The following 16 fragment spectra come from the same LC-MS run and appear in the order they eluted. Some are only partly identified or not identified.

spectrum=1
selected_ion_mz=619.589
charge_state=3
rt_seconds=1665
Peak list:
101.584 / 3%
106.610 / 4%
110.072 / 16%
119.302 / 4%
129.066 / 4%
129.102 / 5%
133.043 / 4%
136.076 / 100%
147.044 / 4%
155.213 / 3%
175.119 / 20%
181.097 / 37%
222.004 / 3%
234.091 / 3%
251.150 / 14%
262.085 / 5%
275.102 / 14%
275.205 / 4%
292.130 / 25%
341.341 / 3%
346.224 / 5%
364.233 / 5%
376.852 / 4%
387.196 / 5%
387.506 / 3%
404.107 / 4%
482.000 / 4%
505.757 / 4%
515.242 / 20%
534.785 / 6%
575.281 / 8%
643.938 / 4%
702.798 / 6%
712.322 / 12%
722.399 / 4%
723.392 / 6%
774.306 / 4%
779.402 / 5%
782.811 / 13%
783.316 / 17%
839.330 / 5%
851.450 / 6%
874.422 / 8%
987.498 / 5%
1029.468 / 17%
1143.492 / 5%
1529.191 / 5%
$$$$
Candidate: YQC[Carbamidomethyl]TC[Carbamidomethyl]NPGYHSTPDR via the M+1 peak
Match probability: 90%
Modifications: carbamidomethylation on C3 and carbamidomethylation on C5 | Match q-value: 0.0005 | Neutral mass: 1855.745 Da (M+1 peak)
What each peak is:
110.07	imm(H)
133.04	imm(C(cam))
136.08	imm(Y)
175.12	y1
234.09	internal C[Carbamidomethyl]T-CO
262.09	internal C[Carbamidomethyl]T
275.10	b2-NH3
292.13	b2
387.20	y3
515.24	y9²⁺
575.28	y5
702.80	y12²⁺
774.31	y13-NH3²⁺
782.81	y13²⁺
783.32	y13²⁺ iso1
1029.47	y9

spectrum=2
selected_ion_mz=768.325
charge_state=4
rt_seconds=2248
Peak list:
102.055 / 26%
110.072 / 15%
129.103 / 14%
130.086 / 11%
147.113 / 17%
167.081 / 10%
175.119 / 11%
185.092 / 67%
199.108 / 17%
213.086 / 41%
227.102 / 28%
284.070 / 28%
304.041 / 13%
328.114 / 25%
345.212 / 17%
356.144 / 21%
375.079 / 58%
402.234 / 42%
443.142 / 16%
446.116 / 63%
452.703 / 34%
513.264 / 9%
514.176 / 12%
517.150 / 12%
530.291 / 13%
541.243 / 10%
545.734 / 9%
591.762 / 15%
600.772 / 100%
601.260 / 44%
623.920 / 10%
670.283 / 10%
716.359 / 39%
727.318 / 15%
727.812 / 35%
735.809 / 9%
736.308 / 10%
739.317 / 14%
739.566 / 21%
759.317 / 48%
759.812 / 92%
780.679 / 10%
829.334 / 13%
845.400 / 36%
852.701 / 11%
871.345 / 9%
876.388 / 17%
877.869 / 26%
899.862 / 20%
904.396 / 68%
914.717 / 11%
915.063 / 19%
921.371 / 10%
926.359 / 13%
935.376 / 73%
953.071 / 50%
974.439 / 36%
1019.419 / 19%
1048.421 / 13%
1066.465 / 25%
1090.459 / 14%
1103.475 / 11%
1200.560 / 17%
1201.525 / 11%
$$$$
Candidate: DPDDASEAHGSSSREEAGAPEEEDAQGPTK via the M+1 peak
Match probability: 99%
Modifications: none | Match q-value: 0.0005 | Neutral mass: 3069.271 Da (M+1 peak)
What each peak is:
102.06	imm(E)
110.07	imm(H)
129.10	y1-H2O
130.09	y1-NH3
147.11	y1
185.09	a2
199.11	internal PT
213.09	b2
227.10	internal PE
328.11	b3
345.21	y3
356.14	internal PEE
402.23	y4
443.14	b4
513.26	y5-NH3
514.18	b5
530.29	y5
591.76	y11-H2O²⁺
600.77	y11²⁺
623.92	b19³⁺
716.36	y7
739.32	y29⁴⁺
739.57	y29⁴⁺ iso1
780.68	y23³⁺
845.40	y8
852.70	y25³⁺
871.35	b17²⁺
876.39	y26³⁺
899.86	b18²⁺
914.72	y27³⁺
926.36	b19-H2O²⁺
935.38	b19²⁺
953.07	y28³⁺
974.44	y9
1048.42	b21²⁺
1066.47	y21²⁺
1103.48	y10

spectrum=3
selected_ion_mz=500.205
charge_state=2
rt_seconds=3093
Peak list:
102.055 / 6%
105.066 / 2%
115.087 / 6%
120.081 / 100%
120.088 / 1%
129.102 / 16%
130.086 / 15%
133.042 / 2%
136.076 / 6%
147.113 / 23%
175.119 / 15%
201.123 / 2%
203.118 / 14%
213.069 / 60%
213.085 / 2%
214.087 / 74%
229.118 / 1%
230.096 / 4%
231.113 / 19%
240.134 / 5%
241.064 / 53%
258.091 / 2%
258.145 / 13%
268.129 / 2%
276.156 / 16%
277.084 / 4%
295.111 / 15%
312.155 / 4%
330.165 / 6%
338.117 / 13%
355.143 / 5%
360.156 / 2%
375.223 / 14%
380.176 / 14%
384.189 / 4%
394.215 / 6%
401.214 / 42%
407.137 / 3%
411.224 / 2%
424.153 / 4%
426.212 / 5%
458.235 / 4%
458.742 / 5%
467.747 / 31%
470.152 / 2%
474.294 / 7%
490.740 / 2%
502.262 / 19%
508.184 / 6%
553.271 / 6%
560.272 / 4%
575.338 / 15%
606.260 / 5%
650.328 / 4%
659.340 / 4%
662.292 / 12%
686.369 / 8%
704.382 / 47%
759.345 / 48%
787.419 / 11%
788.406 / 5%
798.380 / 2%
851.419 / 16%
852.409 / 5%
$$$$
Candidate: C[Pyro-carbamidomethyl]PPC[Carbamidomethyl]TPER
Match probability: 75%
Neutral mass: 998.395 Da
What each peak is:
102.06	imm(E)
133.04	imm(C(cam))
175.12	y1
213.07	a2
241.06	b2
338.12	b3
355.14	internal PPC[Carbamidomethyl]
380.18	y6²⁺
384.19	y3-NH3
401.21	y3
502.26	y4
662.29	y5
759.35	y6

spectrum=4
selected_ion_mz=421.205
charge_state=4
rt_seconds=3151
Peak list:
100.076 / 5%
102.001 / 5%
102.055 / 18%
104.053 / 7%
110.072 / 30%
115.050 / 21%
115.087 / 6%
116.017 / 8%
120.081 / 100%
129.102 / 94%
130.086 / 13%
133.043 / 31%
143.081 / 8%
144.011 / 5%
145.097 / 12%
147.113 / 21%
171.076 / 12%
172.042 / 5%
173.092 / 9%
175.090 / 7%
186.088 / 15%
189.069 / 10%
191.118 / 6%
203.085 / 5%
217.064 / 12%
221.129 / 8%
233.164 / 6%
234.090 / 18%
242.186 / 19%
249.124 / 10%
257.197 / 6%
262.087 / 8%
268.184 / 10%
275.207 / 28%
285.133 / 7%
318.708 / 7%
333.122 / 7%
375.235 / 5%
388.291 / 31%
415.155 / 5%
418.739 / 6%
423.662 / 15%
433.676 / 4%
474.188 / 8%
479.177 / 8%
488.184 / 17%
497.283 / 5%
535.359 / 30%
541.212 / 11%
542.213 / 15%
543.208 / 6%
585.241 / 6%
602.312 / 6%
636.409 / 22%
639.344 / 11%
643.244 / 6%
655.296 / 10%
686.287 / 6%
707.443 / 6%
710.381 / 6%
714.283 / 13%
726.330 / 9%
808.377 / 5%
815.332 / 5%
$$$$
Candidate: C[Carbamidomethyl]TAFHDNEATFLKK
Match probability: 99%
Modifications: carbamidomethylation on C1 | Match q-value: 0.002 | Neutral mass: 1680.791 Da | Peptide ends: one end was not made by the enzyme
What each peak is:
102.06	imm(E)
110.07	imm(H)
120.08	imm(F)
129.10	y1-H2O
130.09	y1-NH3
133.04	a1
145.10	internal TA-CO
147.11	y1
173.09	internal TA
221.13	internal TF-CO
234.09	a2
242.19	internal LK
249.12	internal TF
257.20	y2-H2O
262.09	b2
268.18	y4²⁺
275.21	y2
285.13	internal FH
318.71	y5²⁺
333.12	b3
388.29	y3
415.16	b7-NH3²⁺
423.66	b7²⁺
479.18	b8-H2O²⁺
488.18	b8²⁺
535.36	y4
636.41	y5
707.44	y6

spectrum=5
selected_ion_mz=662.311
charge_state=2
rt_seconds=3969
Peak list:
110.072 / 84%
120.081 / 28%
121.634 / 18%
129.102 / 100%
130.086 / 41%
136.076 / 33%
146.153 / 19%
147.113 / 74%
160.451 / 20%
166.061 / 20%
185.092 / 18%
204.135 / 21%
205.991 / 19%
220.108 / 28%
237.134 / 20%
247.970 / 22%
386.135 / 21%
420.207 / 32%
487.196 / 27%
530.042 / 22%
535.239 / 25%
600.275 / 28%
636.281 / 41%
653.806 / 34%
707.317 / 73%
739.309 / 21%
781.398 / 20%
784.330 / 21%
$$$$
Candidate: QGFGNIATN[Deamidated]TDGK
Match probability: 98%
Modifications: deamidation on N9 | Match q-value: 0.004 | Neutral mass: 1322.607 Da
What each peak is:
120.08	imm(F)
129.10	y1-H2O
130.09	y1-NH3
147.11	y1
204.14	y2
420.21	y4
487.20	b5-NH3
535.24	y5
600.28	b6-NH3
636.28	y6
653.81	parent-NH3²⁺
707.32	y7

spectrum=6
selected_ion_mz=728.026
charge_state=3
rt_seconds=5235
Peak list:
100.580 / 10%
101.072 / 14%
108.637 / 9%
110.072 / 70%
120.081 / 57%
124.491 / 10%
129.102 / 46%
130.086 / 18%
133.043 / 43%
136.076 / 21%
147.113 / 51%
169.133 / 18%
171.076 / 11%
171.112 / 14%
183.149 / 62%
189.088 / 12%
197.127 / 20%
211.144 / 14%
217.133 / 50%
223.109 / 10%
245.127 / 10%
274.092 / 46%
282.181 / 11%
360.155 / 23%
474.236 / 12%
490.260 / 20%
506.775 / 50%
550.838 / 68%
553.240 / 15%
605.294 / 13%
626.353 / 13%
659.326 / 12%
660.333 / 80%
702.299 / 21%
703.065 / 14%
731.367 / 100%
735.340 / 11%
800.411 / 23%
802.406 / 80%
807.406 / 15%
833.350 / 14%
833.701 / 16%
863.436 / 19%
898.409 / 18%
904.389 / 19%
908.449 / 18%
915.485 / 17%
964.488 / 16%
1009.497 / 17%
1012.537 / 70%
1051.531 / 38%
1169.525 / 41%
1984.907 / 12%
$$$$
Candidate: VAGDHVDLTTC[Carbamidomethyl]PLAAGAQQEK via the M+1 peak
Match probability: 99%
Modifications: carbamidomethylation on C11 | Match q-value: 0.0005 | Neutral mass: 2181.056 Da (M+1 peak)
What each peak is:
101.07	imm(Q)
110.07	imm(H)
129.10	y1-H2O
130.09	y1-NH3
133.04	imm(C(cam))
147.11	y1
171.11	b2
183.15	internal PL-CO
211.14	internal PL
282.18	internal PLA
506.78	y10²⁺
660.33	y6
731.37	y7
802.41	y8
807.41	b8
908.45	b9
915.49	y9
1009.50	b10
1012.54	y10
1169.53	b11

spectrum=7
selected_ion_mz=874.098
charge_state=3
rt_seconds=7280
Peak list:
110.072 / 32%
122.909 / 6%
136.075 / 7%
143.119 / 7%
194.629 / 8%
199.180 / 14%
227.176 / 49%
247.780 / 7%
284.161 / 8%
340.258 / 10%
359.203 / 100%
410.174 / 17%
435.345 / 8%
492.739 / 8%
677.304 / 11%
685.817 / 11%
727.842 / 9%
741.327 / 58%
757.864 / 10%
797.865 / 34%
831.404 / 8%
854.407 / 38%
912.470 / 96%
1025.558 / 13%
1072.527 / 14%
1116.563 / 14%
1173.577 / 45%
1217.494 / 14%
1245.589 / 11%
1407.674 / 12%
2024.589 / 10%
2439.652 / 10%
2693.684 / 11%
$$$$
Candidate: DGVTRPDSEMQHQLLPNPFQPGR via the M+1 peak
Match probability: 60%
Neutral mass: 2619.272 Da (M+1 peak)
What each peak is:
110.07	imm(H)
677.30	b12²⁺
741.33	b13²⁺
797.87	b14²⁺
854.41	b15²⁺
912.47	y8
1025.56	y9

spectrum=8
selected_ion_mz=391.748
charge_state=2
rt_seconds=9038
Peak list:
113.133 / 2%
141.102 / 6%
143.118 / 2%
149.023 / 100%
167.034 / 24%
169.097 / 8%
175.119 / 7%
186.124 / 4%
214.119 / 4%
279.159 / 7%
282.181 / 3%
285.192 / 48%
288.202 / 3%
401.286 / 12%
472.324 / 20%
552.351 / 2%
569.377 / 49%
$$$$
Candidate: [Carbamyl]-GLPALLR
Match probability: 80%
Neutral mass: 781.481 Da
What each peak is:
141.10	internal PA-CO
169.10	internal PA
175.12	y1
186.12	a2
214.12	b2
282.18	internal LPA
285.19	y5²⁺
288.20	y2
401.29	y3
472.32	y4
552.35	y5-NH3
569.38	y5

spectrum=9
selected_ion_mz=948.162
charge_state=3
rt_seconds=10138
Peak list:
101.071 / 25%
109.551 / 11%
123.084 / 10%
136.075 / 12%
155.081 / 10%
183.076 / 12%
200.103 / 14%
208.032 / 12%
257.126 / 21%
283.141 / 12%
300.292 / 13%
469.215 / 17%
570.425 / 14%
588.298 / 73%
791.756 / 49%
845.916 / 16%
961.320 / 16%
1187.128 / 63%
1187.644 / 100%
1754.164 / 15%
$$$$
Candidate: GPQWPPYTAGAQQYVSLDLRPLEVR via the M+1 peak
Match probability: 60%
Neutral mass: 2841.464 Da (M+1 peak)
What each peak is:
101.07	imm(Q)
136.08	imm(Y)
155.08	b2
200.10	internal AGA
257.13	internal GAQ
283.14	b3
469.22	b4
1187.13	y21²⁺

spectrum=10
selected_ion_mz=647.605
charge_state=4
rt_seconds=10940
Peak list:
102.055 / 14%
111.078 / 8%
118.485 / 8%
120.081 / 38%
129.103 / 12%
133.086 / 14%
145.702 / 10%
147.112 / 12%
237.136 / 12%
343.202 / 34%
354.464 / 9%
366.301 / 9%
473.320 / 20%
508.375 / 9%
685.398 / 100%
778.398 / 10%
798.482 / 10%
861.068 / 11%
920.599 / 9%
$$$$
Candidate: QEGLRFLEQELETITIPDLRGK via the M+2 peak
Match probability: 60%
Neutral mass: 2586.391 Da (M+2 peak)
What each peak is:
102.06	imm(E)
120.08	imm(F)
129.10	y1-H2O
147.11	y1
343.20	y6²⁺
473.32	y4
685.40	y6
798.48	y7

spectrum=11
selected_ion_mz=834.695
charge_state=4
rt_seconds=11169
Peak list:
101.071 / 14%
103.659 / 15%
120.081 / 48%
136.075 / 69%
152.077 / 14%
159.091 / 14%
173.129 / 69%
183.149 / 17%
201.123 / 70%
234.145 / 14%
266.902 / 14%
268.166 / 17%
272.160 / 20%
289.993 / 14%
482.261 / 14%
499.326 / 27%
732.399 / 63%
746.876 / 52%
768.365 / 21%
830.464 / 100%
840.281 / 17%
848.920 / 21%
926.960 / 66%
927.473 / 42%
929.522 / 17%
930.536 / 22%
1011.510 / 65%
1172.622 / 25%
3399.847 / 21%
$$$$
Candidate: KNPREDYLDVYVFGVGPLVDQVNINALASK via the M+2 peak
Match probability: 60%
Neutral mass: 3334.751 Da (M+2 peak)
What each peak is:
101.07	imm(Q)
120.08	imm(F)
136.08	imm(Y)
201.12	y4-NH3²⁺
234.15	y2
268.17	internal GPL
272.16	internal LAS
746.88	b12²⁺
830.46	y8
848.92	b14²⁺
926.96	b16²⁺
1172.62	y11

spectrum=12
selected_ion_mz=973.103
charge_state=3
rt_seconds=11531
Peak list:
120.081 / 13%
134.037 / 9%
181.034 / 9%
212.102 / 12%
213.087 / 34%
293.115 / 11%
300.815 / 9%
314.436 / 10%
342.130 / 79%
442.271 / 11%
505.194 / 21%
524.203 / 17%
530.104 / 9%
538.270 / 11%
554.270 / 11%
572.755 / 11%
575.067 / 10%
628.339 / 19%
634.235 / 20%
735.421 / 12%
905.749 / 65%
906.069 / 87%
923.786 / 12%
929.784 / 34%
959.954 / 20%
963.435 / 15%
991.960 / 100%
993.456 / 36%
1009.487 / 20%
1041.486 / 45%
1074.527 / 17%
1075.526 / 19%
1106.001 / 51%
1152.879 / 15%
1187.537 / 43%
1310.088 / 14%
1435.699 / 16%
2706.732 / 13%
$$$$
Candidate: EAPDEYEVGSFM[Oxidation]EEVRQELEDLER via the M+2 peak
Match probability: 60%
Neutral mass: 2916.287 Da (M+2 peak)
What each peak is:
120.08	imm(F)
505.19	internal M[Oxidation]EEV
524.20	b5-H2O
634.24	internal PDEYE
959.95	y16-CH4SO²⁺
963.44	y15²⁺
991.96	y16²⁺
1009.49	y17-CH4SO²⁺
1041.49	y17²⁺
1106.00	y18²⁺
1187.54	y19²⁺

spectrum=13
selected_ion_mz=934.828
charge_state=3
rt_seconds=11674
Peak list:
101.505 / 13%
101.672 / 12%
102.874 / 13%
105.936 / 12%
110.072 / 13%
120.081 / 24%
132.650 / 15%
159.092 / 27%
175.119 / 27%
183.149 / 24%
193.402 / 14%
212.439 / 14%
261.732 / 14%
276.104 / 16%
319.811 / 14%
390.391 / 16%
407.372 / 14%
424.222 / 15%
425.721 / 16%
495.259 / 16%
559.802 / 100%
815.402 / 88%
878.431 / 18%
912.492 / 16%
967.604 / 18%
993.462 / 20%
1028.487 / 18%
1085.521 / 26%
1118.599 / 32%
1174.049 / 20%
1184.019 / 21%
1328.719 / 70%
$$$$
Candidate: LFYAPAADGPEELVPIPGNTNYAILR via the M+1 peak
Match probability: 60%
Neutral mass: 2801.462 Da (M+1 peak)
What each peak is:
120.08	imm(F)
175.12	y1
424.22	b3
495.26	b4
559.80	y10²⁺
1118.60	y10
1328.72	y12

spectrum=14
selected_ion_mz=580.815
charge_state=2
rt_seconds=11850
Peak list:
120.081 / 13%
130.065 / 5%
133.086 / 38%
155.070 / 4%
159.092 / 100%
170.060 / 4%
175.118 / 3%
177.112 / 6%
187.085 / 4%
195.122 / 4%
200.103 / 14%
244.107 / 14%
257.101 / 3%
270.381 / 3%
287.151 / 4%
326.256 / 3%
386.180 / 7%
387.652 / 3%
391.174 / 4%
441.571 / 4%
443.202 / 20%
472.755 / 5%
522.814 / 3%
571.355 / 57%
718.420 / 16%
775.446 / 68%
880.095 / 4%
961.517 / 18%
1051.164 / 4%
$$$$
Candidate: [Carbamyl]-GVWGFPSVLR
Match probability: 85%
Modifications: carbamylation on the N-terminus | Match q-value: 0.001 | Neutral mass: 1159.615 Da
What each peak is:
120.08	imm(F)
159.09	imm(W)
175.12	y1
200.10	b2
244.11	internal WG
386.18	b3
391.17	internal WGF
443.20	b4
472.76	y8-NH3²⁺
571.36	y5
718.42	y6
775.45	y7
961.52	y8

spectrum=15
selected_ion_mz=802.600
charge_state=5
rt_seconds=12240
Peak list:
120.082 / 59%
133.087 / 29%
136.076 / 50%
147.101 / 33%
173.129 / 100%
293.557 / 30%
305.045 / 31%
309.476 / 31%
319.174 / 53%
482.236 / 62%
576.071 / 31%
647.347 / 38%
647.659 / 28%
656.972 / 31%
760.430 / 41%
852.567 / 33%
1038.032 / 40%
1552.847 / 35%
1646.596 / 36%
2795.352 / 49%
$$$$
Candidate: TVSDSKPHLSLQLIFFDGEEAFLHWSPQDSLYGSR via the M+2 peak
Match probability: 60%
Neutral mass: 4007.964 Da (M+2 peak)
What each peak is:
120.08	imm(F)
136.08	imm(Y)
173.13	a2
319.17	y3
482.24	y4
647.35	b12²⁺
760.43	b14²⁺

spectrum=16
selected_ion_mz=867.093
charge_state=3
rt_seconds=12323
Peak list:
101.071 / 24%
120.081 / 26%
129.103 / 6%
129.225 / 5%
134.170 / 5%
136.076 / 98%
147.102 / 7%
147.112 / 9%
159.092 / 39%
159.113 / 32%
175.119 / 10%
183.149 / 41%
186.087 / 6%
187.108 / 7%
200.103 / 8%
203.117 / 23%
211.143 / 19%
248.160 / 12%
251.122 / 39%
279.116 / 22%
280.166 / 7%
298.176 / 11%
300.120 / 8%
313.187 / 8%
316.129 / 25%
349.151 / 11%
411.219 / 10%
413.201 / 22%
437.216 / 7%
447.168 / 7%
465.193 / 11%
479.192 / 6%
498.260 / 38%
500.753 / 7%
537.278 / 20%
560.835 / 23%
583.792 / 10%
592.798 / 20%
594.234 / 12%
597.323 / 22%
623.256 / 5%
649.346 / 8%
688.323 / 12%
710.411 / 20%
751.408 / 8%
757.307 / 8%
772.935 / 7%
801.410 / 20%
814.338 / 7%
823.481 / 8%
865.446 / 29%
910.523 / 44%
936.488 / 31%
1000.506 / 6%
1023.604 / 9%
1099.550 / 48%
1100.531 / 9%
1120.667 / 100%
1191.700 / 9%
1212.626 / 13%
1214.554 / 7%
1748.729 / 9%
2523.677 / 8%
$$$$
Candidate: FMWEYSTNYGQAPLSLLVSYTK via the M+1 peak
Match probability: 98%
Modifications: none | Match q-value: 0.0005 | Protein match: Vitamin D-binding protein (GC, F6WR51) | Neutral mass: 2598.257 Da (M+1 peak)
What each peak is:
101.07	imm(Q)
120.08	imm(F)
129.10	y1-H2O
136.08	imm(Y)
147.11	y1
159.09	imm(W)
159.11	internal VS-CO
183.15	internal PL-CO
186.09	internal GQ
187.11	internal VS
200.10	internal QA
211.14	internal PL
248.16	y2
251.12	a2
279.12	b2
280.17	internal PLS-H2O
298.18	internal PLS
316.13	internal WE
349.15	internal YGQ
411.22	y3
447.17	internal MWE
465.19	b3
479.19	internal WEY
498.26	y4
560.84	y10²⁺
594.23	b4
597.32	y5
710.41	y6
757.31	b5
823.48	y7
910.52	y8
1023.60	y9
1120.67	y10
1191.70	y11

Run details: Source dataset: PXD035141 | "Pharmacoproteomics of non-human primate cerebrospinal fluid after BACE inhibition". The analysed material came from Macaca mulatta. Pharmacoproteomics of rhesus macaque cerebrospinal fluid after a single oral dose of the BACE inhibitor MBI-4 or vehicle, to find in vivo BACE1 substrates. CSF was sampled before dosing and at 12 and 24 h after dosing, with three animals per dose level. Recorded for this sample: material: cerebrospinal fluid. The proteins were cleaved with trypsin. The spectra come from Q Exactive, and fragmentation was by HCD.